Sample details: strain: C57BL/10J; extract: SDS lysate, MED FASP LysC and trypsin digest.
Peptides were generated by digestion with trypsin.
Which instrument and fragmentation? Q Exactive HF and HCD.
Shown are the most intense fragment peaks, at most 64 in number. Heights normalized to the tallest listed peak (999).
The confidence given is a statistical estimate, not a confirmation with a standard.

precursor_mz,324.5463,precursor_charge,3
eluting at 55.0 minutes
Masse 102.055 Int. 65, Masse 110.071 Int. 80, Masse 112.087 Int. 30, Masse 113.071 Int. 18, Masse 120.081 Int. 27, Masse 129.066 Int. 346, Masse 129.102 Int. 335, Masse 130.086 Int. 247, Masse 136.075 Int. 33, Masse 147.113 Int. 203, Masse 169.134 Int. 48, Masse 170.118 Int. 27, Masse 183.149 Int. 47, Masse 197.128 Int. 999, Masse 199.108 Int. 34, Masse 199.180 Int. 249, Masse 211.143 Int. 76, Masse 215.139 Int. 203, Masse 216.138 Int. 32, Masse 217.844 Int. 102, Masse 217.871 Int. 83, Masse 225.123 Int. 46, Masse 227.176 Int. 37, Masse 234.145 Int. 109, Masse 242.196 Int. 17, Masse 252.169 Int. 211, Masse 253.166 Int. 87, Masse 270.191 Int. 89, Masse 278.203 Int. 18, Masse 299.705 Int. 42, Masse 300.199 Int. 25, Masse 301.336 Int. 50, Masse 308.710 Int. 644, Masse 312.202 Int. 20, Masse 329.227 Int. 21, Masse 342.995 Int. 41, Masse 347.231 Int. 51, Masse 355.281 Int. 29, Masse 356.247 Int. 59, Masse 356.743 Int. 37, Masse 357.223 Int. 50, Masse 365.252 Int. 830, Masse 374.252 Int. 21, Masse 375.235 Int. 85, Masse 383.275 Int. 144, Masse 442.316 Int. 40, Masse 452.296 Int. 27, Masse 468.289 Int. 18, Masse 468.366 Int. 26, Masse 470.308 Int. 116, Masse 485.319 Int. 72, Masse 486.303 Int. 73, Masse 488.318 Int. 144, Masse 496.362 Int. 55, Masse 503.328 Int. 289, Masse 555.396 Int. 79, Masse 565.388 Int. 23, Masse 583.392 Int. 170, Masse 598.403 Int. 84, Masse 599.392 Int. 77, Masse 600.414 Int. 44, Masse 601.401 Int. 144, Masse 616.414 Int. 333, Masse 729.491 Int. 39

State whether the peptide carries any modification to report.
No modifications to list.

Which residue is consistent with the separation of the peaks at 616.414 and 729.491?
Between the peaks lies a gap of 113.077, matching leucine or isoleucine (L/I), for which the residue mass is 113.084.

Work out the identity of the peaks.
{"147.113": "y1+ +K", "234.145": "y2+ +S", "347.231": "y3+ +L", "503.328": "y4+ +R", "252.169": "y4++", "616.414": "y5+ +I", "308.710": "y5++", "729.491": "y6+ +L", "365.252": "y6++", "129.102": "y1-H2O+", "130.086": "y1-NH3+", "485.319": "y4-H2O+", "486.303": "y4-NH3+", "598.403": "y5-H2O+", "599.392": "y5-NH3+", "299.705": "y5-H2O++", "300.199": "y5-NH3++", "356.247": "y6-H2O++", "356.743": "y6-NH3++", "225.123": "b2-H2O+", "102.055": "a1+", "215.139": "a2+", "199.180": "internal IL-CO", "227.176": "internal IL", "242.196": "internal IR-CO", "270.191": "internal IR", "357.223": "internal RLS", "383.275": "internal LIR", "470.308": "internal IRLS", "496.362": "internal ILIR", "112.087": "R-NH3 immonium"}

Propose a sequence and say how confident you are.
EILIRLSK
Estimated confidence: 99%

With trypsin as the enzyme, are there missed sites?
Yes; the enzyme missed 1, after R5.